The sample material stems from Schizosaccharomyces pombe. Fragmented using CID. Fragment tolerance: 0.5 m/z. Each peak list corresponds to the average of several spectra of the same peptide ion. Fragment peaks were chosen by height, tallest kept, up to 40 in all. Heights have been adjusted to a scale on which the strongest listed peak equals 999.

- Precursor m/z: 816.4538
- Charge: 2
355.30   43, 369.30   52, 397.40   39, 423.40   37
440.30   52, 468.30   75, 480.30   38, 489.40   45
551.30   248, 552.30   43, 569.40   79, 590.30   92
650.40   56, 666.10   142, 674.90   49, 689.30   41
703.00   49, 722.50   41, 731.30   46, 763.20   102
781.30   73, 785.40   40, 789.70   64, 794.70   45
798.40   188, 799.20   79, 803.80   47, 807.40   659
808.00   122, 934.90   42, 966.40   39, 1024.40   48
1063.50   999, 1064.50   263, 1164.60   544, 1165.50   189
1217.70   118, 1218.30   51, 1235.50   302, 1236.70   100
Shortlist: {"LGLLATPNYVTGGVEK": "very strong, 99%"}
Modified residues: none
Chemical formula: C74H122N18O23
Theoretical neutral mass: 1630.8930 Da
Bond coverage: 9 of 15
Order taken from the database: L1-G2, N8-Y9, G12-K16
Interpreted peaks: y5 = 489.40, y6 = 590.30, y7 = 689.30, y9 = 966.40, y10 = 1063.50, y11 = 1164.60, y12 = 1235.50, y13 2+ = 674.90, y14 2+ = 731.30, b4 = 397.40, b5 = 468.30, b6 = 569.40, y12-H2O = 1217.70, y13-H2O 2+ = 666.10, b6-H2O = 551.30, a4 = 369.30, a5 = 440.30, precursor-H2O 2+ = 807.40, y10 13C = 1064.50, y11 13C = 1165.50, y12 13C = 1236.70